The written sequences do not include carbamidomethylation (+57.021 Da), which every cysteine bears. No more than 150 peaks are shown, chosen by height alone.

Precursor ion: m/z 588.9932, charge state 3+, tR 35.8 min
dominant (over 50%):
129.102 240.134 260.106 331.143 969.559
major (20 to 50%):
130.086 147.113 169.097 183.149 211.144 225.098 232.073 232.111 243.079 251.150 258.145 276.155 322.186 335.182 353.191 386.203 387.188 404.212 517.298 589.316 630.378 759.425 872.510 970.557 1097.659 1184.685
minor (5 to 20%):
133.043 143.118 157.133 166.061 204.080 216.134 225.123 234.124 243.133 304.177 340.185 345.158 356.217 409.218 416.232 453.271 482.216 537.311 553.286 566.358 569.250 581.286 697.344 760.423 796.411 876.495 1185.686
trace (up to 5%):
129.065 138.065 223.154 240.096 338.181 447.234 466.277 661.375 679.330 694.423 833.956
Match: VCAIHSKPLELLQEK
ID confidence: 0.99
Modifications: only the fixed ones
Chemical formula: C78H133N21O23S
Calculated mass: 1763.9604 Da
Error: -1.5 ppm
Share of listed intensity explained: 80%
Backbone bonds with an ion: 13 of 14
Neutral mass: 1763.958 Da
Fragment assignments: y1-H2O (129.102); y1-NH3 (130.086); imm. C(cam) (133.043); y1 (147.113); int(PL-CO) (183.149); int(CA-CO) (204.080); int(PL) (211.144); int(SK) (216.134); int(IH-CO) (223.154); int(HS) (225.098); int(LE-H2O) (225.123); int(CA) (232.073); a2 (232.111); int(LE) (243.133); int(IH) (251.150); y2-H2O (258.145); b2 (260.106); y2 (276.155); int(AIH) (322.186); b3 (331.143); int(HSK-H2O) (335.182); int(IHS) (338.181); int(PLE) (340.185); int(CAI) (345.158); int(HSK) (353.191); int(LEL) (356.217); y3-H2O (386.203); y3-NH3 (387.188); y3 (404.212); int(AIHS) (409.218); b8(2+) (447.234); int(PLEL) (453.271); int(IHSK) (466.277); int(CAIH) (482.216); y4 (517.298); int(PLELL) (566.358); b5 (581.286); y5 (630.378); y11(2+) (661.375); y6 (759.425); y6 13C (760.423); b7 (796.411); y7 (872.510); y8 (969.559); y8 13C (970.557); y9 (1097.659); y10 (1184.685); y10 13C (1185.686)

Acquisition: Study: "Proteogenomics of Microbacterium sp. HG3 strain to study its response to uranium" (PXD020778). The sample derives from Microbacterium sp. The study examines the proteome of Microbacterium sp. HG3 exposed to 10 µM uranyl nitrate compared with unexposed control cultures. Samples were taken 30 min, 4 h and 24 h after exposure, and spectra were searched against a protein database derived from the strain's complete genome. Experimental condition: strain: HG3. Digest: trypsin. These spectra were measured on Q Exactive HF.